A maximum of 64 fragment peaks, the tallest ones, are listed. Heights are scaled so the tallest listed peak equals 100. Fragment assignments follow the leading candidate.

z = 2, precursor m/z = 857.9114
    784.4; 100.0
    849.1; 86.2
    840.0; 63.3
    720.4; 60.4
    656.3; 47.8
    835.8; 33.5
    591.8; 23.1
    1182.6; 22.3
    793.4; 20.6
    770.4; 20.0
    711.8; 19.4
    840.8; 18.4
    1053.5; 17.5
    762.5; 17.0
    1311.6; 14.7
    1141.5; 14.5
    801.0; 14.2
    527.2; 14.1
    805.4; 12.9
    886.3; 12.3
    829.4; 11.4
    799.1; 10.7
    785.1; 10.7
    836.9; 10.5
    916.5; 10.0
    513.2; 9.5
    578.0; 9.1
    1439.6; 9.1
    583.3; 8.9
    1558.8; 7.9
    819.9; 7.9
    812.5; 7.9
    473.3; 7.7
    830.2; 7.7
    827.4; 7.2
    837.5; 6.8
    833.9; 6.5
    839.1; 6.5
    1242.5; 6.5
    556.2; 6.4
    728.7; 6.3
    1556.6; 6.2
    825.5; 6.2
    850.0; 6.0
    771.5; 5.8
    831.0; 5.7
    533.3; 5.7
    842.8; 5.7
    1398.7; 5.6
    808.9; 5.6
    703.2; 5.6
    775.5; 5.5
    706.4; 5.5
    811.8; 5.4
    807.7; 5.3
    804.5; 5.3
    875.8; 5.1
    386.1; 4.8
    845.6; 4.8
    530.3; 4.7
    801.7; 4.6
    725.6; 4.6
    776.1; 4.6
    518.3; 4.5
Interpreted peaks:
- 533.3: y4+
- 799.1: y6+
- 886.3: y7+
- 1141.5: y10+
- 1242.5: y11+
- 1398.7: y12+
- 473.3: b2+
- 829.4: b6+
- 916.5: b7+
- 1053.5: b8+
- 527.2: b8++
- 1182.6: b9+
- 591.8: b9++
- 1311.6: b10+
- 656.3: b10++
- 1439.6: b11+
- 720.4: b11++
- 784.4: b12++
- 386.1: y3-H2O+
- 556.2: b3-H2O+
- 812.5: b6-NH3+
- 849.1: precursor-H2O++
- 830.2: b6+ isotope
Sequences that fit:
- (+229.16)-SRTPSASHEEQQE	almost certain, 99%
Mods: a TMT 6/10/11-plex tag on the N-terminus
Calculated monoisotopic mass: 1713.8121 Da
Share of listed intensity explained: 54%
Bond coverage: 10 of 12
Residues whose order the peaks leave open: P4-A6

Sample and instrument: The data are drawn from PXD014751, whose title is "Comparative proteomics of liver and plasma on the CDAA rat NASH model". The analysed material came from Rattus norvegicus. Sample details: strain: Han Wistar (RjHan:WI); time: 12 weeks on diet; diet: CDAA and CSAA animals mixed in one TMT plex. Peptides were generated by digestion with trypsin. MS/MS on Orbitrap Fusion Lumos, fragmentation by CID. Expect fragment mass errors of up to 0.5 m/z.